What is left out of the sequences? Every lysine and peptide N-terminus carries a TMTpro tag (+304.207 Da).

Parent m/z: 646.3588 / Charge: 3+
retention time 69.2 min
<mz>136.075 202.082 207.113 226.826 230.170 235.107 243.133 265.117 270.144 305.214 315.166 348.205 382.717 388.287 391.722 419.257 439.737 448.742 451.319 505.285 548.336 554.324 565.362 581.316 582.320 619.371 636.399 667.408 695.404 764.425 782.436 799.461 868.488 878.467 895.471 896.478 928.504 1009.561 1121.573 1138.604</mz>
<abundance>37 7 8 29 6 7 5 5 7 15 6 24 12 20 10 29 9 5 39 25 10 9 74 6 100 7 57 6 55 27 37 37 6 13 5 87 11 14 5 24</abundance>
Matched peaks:
- 451.319: y1
- 565.362: y2
- 636.399: y3
- 799.461: y4
- 928.504: y5
- 419.257: b1
- 582.320: b2
- 695.404: b3
- 782.436: b4
- 896.478: b5
- 1009.561: b6
- 1138.604: b7
- 548.336: y2-NH3
- 619.371: y3-NH3
- 391.722: y4-NH3^2+
- 764.425: b4-H2O
- 878.467: b5-H2O
- 1121.573: b7-NH3
- 554.324: a2
- 667.408: a3
- 868.488: a5
- 202.082: int(SN)
- 207.113: int(YA-CO)
- 235.107: int(YA)
- 243.133: int(LE)
- 315.166: int(LSN)
- 136.075: Y immonium
- 305.214: tag ion
Assignment: NYLSNLEYANK - 0.99
Mods: only the fixed ones
Elemental formula: C75[13C]14H139N17[15N]4O26
Error: -0.3 ppm
Share of listed intensity explained: 83%
From protein: Putative inactivated Zn-dependent peptidase, PMBA ortholog (pmbA, Q6MPA0)

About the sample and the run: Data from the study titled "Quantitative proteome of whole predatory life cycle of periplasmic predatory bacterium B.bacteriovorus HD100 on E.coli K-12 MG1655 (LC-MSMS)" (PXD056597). The sample comes from Bdellovibrio bacteriovorus HD100. The sample: strain: HD100 and K-12 MG1655; material: cell pellet; genotype: wild type; medium: Ca/HEPES buffer. The protease used was trypsin. Note that the instrument was Orbitrap Fusion Lumos.